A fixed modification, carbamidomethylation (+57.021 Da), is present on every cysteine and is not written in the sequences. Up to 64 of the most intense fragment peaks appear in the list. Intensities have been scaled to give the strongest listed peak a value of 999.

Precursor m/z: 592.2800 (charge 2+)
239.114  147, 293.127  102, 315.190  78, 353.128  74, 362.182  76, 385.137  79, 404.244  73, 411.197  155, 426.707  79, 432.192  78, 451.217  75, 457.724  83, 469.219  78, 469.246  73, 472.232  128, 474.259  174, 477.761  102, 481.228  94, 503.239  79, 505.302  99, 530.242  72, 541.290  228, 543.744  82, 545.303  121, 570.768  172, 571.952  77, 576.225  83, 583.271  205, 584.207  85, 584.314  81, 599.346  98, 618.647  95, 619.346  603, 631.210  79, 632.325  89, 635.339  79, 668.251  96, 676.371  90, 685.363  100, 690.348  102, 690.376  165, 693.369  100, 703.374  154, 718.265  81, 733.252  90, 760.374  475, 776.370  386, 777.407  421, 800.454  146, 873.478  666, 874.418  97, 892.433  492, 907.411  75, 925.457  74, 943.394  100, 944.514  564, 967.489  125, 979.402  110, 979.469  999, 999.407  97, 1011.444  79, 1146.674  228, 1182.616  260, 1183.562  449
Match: GFSDSANTSLGK
Estimated confidence: very high
Could also be: -
Formula: C49H78N14O20
Share of listed intensity explained: 38%
Bonds covered: 7 of 11
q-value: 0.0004
Protein: Aspartate carbamoyltransferase catalytic subunit (pyrB, P0A788)
Precursor neutral mass: 1182.545 Da
Peptide ends: one end was not made by the enzyme
Peak annotations:
- y_4, 404.244
- y_10-H2O 2+, 481.228
- y_5, 505.302
- prec-H2O 2+, 583.271
- y_6, 619.346
- y_7, 690.376
- y_8-NH3, 760.374
- y_8, 777.407
- y_9-H2O, 874.418
- y_9, 892.433
- y_10, 979.469
- prec, 1183.562

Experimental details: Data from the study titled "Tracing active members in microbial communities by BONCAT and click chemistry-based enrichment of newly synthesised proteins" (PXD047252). The study covers Saccharomyces cerevisiae and Escherichia coli str. K-12 substr. W3110. The sample: extract: newly synthesised protein eluate (amino acid-blocked streptavidin beads). Peptides were produced with trypsin as the protease. Instrument = Bruker Daltonics timsTOF series.